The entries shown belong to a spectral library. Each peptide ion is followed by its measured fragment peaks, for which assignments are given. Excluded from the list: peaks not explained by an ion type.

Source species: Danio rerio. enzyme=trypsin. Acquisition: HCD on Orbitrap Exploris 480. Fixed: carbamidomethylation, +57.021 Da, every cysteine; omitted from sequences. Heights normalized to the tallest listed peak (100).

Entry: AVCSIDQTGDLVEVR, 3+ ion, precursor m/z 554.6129
133.044 30 imm. C(cam)
143.118 100 a2
158.093 16 y1-NH3
171.113 48 b2
175.120 27 y1
274.188 21 y2
331.147 19 b3
403.231 46 y3
502.299 60 y4
615.382 33 y5
646.289 16 b6
730.408 27 y6
787.435 69 y7
888.479 42 y8
Estimated probability: 0.99